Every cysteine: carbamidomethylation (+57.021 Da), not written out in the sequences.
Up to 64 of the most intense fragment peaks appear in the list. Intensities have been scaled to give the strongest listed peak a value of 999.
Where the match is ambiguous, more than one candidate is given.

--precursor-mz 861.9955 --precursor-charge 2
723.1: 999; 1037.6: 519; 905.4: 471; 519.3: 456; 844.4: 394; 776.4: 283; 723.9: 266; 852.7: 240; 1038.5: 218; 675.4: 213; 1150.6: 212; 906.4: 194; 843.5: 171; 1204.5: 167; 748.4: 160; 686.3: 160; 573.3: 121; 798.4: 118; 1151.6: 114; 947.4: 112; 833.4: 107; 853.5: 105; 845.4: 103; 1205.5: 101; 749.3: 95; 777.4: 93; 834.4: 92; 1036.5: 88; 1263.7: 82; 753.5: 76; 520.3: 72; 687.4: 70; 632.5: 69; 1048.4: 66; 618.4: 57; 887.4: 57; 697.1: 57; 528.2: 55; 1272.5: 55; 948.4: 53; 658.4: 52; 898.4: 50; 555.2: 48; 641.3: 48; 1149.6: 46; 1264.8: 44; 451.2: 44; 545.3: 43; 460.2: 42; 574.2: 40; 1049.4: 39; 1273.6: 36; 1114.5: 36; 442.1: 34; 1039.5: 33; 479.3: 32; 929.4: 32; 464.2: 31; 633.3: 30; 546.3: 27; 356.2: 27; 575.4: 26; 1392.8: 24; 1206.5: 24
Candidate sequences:
1. GCLELIK[+4.0251]ETGVPIAGR[+6.0201] [very strong]
Theoretical neutral mass: 1721.9743 Da | Error: +1.2 ppm | Bond coverage: 11 of 15 | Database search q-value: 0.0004 | Protein's organism: Homo sapiens
Fragment assignments: b4-H2O at 442.1; b4 at 460.2; y5 at 519.3; y5 M+1 at 520.3; a5 at 545.3; b5-H2O at 555.2; b5 at 573.3; b5 M+1 at 574.2; y6 at 618.4; y12 2+ at 632.5; y7 at 675.4; b6 at 686.3; b6 M+1 at 687.4; y13 2+ at 697.1; y14 2+ at 753.5; y8 at 776.4; y8 M+1 at 777.4; y15 2+ at 833.4; prec-H2O 2+ at 852.7; y9-H2O at 887.4; y9 at 905.4; y9 M+1 at 906.4; b8-H2O at 929.4; b8 at 947.4; b8 M+1 at 948.4; y10 at 1037.6; y10 M+1 at 1038.5; b9 at 1048.4; b9 M+1 at 1049.4; y11 at 1150.6; y11 M+1 at 1151.6; b11 at 1204.5; b11 M+1 at 1205.5; y12 at 1263.7; y12 M+1 at 1264.8; y13 at 1392.8

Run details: The material is from Homo sapiens. Sample details: strain: 293T; material: cell lysate; extract: streptavidin affinity purification. Enzymatic digestion was performed using trypsin. The instrument was LTQ Orbitrap Velos. Expect fragment mass errors of up to 0.5 m/z.